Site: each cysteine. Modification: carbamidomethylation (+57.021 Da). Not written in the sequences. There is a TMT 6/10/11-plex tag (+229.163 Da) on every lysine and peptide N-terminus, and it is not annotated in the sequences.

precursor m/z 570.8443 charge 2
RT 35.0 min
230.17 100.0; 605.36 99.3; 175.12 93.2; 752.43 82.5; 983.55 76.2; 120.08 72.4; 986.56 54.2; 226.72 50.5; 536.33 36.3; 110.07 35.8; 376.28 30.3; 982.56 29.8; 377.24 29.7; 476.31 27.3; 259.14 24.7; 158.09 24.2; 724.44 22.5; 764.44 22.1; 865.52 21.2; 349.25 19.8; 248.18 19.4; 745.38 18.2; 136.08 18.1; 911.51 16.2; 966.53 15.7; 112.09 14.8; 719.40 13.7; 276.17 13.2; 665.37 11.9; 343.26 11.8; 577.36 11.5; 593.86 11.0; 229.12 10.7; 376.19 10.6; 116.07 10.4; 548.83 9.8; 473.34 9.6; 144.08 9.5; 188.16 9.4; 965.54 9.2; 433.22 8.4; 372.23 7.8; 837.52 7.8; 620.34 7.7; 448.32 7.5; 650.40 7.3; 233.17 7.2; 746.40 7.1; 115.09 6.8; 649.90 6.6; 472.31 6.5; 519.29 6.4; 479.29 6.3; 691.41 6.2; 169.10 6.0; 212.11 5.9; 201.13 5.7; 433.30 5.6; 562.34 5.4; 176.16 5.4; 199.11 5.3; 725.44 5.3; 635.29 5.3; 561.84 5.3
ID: FVEFLTR
Reliability: 0.99
Not ruled out: none in contention
Modified residues: only the fixed ones
Elemental formula: C52[13C]4H86N11[15N]O13
Precursor error: +17.4 ppm
Explained intensity: 58%
Bonds covered: 6 of 6
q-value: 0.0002
Order not shown by the fragments: none
Fragment assignments:
230.17 100.0 whole tag; 605.36 99.3 b3; 175.12 93.2 y1; 752.43 82.5 b4; 983.55 76.2 n/a; 120.08 72.4 immonium F; 986.56 54.2 n/a; 226.72 50.5 n/a; 536.33 36.3 y4; 110.07 35.8 n/a; 376.28 30.3 n/a; 982.56 29.8 n/a; 377.24 29.7 b1; 476.31 27.3 b2; 259.14 24.7 y2-NH3; 158.09 24.2 y1-NH3; 724.44 22.5 a4; 764.44 22.1 y6; 865.52 21.2 b5; 349.25 19.8 a1; 248.18 19.4 n/a; 745.38 18.2 n/a; 136.08 18.1 n/a; 911.51 16.2 n/a; 966.53 15.7 n/a; 112.09 14.8 immonium R-NH3; 719.40 13.7 n/a; 276.17 13.2 y2; 665.37 11.9 y5; 343.26 11.8 n/a; 577.36 11.5 a3; 593.86 11.0 n/a; 229.12 10.7 VE internal; 376.19 10.6 VEF internal; 116.07 10.4 n/a; 548.83 9.8 n/a; 473.34 9.6 n/a; 144.08 9.5 n/a; 188.16 9.4 n/a; 965.54 9.2 n/a; 433.22 8.4 n/a; 372.23 7.8 y3-NH3; 837.52 7.8 a5; 620.34 7.7 n/a; 448.32 7.5 a2; 650.40 7.3 n/a; 233.17 7.2 n/a; 746.40 7.1 n/a; 115.09 6.8 n/a; 649.90 6.6 n/a; 472.31 6.5 n/a; 519.29 6.4 n/a; 479.29 6.3 n/a; 691.41 6.2 n/a; 169.10 6.0 n/a; 212.11 5.9 n/a; 201.13 5.7 VE-CO internal; 433.30 5.6 n/a; 562.34 5.4 precursor-H2O++ isotope; 176.16 5.4 n/a; 199.11 5.3 n/a; 725.44 5.3 a4 isotope; 635.29 5.3 n/a; 561.84 5.3 precursor-H2O++

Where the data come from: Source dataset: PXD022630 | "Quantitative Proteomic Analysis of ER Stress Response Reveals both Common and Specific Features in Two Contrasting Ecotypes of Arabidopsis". Sample species: Arabidopsis thaliana. Sample conditions: material: whole seedlings. The peptides come from proteins digested with trypsin. Peptides were fragmented with HCD and the spectra were recorded on Q Exactive.